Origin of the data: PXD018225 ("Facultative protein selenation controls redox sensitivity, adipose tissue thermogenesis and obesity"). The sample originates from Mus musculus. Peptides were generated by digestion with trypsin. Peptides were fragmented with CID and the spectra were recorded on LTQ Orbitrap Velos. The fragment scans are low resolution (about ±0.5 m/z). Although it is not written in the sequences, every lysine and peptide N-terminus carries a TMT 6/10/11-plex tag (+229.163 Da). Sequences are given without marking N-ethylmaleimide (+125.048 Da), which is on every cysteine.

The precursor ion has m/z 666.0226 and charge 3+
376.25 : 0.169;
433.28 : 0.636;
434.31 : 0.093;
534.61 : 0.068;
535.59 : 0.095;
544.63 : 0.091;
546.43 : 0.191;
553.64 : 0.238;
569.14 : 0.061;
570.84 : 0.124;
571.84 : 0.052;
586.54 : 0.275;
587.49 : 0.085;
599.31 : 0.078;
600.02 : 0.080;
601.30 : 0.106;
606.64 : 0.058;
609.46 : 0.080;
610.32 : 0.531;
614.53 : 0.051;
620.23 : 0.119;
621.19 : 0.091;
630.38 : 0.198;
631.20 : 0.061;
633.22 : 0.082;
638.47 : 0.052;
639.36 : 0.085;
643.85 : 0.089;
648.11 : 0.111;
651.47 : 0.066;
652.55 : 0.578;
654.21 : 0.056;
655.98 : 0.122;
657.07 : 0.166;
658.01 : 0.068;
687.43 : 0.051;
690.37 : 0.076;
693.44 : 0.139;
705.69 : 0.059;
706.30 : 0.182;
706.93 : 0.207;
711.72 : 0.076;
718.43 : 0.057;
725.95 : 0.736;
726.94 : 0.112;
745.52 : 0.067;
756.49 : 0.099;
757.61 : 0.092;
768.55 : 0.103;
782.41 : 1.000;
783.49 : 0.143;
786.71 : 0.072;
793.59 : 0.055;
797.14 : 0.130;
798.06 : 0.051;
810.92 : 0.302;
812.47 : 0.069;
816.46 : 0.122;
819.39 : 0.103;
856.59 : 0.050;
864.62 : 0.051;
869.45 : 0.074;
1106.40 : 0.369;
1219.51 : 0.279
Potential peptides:
- EMLAAACQMFLGK, probability 99%
PTMs: only the fixed ones
Explained intensity: 41%
Bonds covered: 6 of 12
Peak assignments:
- 376.25: y1
- 433.28: y2
- 434.31: y2 iso1
- 546.43: y3
- 652.55: b9++
- 693.44: y4
- 725.95: b10++
- 782.41: b11++
- 810.92: b12++
- 816.46: b6
- 819.39: y12++